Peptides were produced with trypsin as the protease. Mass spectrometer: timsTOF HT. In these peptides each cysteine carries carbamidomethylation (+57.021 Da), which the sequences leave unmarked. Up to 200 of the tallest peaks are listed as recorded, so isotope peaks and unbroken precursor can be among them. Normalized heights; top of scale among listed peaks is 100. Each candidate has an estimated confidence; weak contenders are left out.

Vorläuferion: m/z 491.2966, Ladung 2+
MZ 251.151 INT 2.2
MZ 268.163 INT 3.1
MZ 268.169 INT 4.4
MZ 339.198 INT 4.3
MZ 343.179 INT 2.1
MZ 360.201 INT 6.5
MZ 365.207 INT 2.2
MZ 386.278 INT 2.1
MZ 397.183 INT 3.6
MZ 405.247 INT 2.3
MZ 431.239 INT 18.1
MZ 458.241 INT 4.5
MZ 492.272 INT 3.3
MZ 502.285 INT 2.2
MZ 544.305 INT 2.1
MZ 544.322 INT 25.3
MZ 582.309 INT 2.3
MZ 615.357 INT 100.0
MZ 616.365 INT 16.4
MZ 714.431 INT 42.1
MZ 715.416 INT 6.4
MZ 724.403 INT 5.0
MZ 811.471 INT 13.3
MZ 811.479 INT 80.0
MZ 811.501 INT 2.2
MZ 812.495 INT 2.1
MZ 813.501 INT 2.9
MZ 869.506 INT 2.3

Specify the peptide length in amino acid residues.
Residue count: 10.

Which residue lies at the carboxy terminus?
Arginine (R).

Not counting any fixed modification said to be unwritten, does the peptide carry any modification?
No reportable modification.

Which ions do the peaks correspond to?
y3 +NAR (360.201); y4 +A (431.239); y5 +L (544.322); y6 +A (615.357); y7 +V (714.431); y8 +P (811.479); b3 +GIP (268.163); y3-NH3 (343.179); y6 isotope (616.365)

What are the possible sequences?
GIPVALANAR (prob. 0.99)